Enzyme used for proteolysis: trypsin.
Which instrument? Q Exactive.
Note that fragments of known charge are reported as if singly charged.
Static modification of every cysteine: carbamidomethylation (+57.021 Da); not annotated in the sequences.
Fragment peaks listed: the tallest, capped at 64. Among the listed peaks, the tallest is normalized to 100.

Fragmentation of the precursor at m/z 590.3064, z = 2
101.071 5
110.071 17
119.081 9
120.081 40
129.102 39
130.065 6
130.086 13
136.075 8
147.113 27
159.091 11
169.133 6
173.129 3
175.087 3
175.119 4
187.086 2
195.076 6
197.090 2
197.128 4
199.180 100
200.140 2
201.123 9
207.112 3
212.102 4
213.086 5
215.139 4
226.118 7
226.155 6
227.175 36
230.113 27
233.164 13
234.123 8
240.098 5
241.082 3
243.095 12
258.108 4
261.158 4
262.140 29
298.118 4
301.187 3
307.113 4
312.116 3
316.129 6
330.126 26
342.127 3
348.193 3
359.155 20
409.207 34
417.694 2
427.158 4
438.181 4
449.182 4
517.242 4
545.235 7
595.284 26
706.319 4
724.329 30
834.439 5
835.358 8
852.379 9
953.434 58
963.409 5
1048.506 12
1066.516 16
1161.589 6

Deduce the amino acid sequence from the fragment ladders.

Since the precursor at m/z 590.3064 has charge 2+, its neutral mass is 1178.598 Da.

Reading the y ions from the C-terminus, with water plus a proton (19.018) as the start:
y1 147.113: +128.095 = K
y2 262.140: +115.027 = D
y3 409.207: +147.067 = F
y4 595.284: +186.077 = W
y5 724.329: +129.045 = E
y6 852.379: +128.050 = Q
y7 953.434: +101.055 = T
y8 1066.516: +113.082 = L/I
From the last y ion up to MH+: 113.09 = L/I

It matches ILTQEWFDK, which is 1178.597 Da by calculation. These steps cannot tell L from I.

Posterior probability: 99%
Assignments: 199.180 -> a2+ | 953.434 -> y7+ | 120.081 -> imm F | 129.102 -> y1-H2O+ | 227.175 -> b2+ | 409.207 -> y3+ | 724.329 -> y5+ | 262.140 -> y2+ | 230.113 -> internal-TQ | 147.113 -> y1+ | 595.284 -> y4+ | 359.155 -> internal-TQE | 1066.516 -> y8+ | 130.086 -> y1-NH3+ | 1048.506 -> y8-H2O+ | 159.091 -> imm W | 852.379 -> y6+ | 835.358 -> y6-NH3+ | 545.235 -> internal-TQEW | 316.129 -> internal-EW | 101.071 -> imm Q | 240.098 -> internal-QE-H2O | 258.108 -> internal-QE | 197.128 -> internal-LT-H2O | 215.139 -> internal-LT | 298.118 -> internal-EW-H2O | 212.102 -> internal-TQ-H2O | 449.182 -> internal-WFD | 706.319 -> y5-H2O+ | 417.694 -> y6-H2O++